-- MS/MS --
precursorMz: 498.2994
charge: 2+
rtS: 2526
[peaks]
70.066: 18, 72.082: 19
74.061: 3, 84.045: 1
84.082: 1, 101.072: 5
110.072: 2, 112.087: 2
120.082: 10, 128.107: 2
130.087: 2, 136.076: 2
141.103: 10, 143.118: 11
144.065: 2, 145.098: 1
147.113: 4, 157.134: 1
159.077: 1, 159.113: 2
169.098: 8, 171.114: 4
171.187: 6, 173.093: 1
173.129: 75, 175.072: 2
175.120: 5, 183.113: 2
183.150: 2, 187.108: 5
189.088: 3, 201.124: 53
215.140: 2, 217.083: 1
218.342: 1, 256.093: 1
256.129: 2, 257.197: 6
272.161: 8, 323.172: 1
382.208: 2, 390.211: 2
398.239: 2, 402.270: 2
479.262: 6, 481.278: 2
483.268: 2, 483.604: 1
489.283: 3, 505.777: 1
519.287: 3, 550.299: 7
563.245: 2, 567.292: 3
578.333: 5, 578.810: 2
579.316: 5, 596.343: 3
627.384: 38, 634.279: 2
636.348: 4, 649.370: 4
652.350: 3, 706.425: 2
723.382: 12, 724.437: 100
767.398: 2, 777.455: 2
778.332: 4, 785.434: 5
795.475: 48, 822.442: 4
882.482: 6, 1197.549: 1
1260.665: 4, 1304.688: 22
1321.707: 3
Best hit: TVAPPQGVVK
Probability correct: 98%
Modifications: none
Error: +3.1 ppm
Intensity explained: 71%
Backbone bonds with an ion: 5 of 9
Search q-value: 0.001
Protein: Zinc finger and BTB domain-containing protein 12 (ZBTB12, Q9Y330)
Residues the ladder does not order: T1-V2, P5-Q6, G7-V9
Labelled peaks:
70.066  immonium P
72.082  immonium V
74.061  a1
84.045  immonium Q-NH3
84.082  immonium K-NH3
101.072  immonium Q
130.087  y1-NH3
141.103  AP-CO internal
143.118  VA-CO internal
147.113  y1
169.098  AP internal
171.114  VA internal
173.129  a2
183.113  b2-H2O
201.124  b2
272.161  b3
323.172  PPQ internal
382.208  PQGV internal
398.239  y8 2+
402.270  y4
479.262  PPQGV internal
481.278  PQGVV internal
578.333  PPQGVV internal
627.384  y6
724.437  y7
795.475  y8

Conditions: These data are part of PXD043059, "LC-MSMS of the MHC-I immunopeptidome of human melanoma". Organism(s): Homo sapiens. The sample: extract: MHC class I immunoprecipitated peptides. Sample preparation did not include digestion with a protease. The measurements were made on orbitrap.